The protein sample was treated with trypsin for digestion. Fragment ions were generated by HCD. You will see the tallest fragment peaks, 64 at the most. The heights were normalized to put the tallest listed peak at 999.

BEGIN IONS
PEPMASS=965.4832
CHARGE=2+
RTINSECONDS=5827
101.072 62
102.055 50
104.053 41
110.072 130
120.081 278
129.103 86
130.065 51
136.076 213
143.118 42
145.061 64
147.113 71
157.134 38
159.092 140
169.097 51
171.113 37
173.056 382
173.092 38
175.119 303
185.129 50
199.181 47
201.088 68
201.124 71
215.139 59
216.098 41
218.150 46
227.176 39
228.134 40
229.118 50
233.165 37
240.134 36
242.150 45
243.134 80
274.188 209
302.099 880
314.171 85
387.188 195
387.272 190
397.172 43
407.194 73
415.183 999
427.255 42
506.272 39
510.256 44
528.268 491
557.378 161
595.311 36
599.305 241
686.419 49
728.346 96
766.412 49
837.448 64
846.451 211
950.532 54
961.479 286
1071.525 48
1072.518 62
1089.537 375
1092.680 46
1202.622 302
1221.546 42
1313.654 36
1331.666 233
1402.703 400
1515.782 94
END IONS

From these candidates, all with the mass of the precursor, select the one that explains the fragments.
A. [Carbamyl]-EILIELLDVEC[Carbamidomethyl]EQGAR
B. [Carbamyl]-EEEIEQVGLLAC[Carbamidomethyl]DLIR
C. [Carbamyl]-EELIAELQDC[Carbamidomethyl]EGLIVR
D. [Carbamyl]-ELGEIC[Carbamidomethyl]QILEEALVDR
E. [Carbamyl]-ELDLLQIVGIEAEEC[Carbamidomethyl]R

Choice C, [Carbamyl]-EELIAELQDC[Carbamidomethyl]EGLIVR. The counts of b and y ions that match are 2 for A, 3 for B, 18 for C, 2 for D and 2 for E.

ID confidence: high, 99%
Peak annotations:
immonium Q: 101.072
immonium E: 102.055
int GL-CO: 143.118
a1: 145.061
int IA-CO: 157.134
int GL: 171.113
b1: 173.056
int AE-CO: 173.092
y1: 175.119
int IA: 185.129
int LI-CO: 199.181
int AE: 201.088
int EL-CO: 215.139
int LI: 227.176
int LQ: 242.150
int EL: 243.134
y2: 274.188
b2: 302.099
int IAE: 314.171
a3: 387.188
y3: 387.272
b3-H2O: 397.172
b3: 415.183
int ELIA: 427.255
b4-H2O: 510.256
b4: 528.268
y5: 557.378
b5: 599.305
y6: 686.419
b6: 728.346
y7: 846.451
y8: 961.479
y9-H2O: 1071.525
y9-NH3: 1072.518
y9: 1089.537
y10: 1202.622
y11-H2O: 1313.654
y11: 1331.666
y12: 1402.703
y13: 1515.782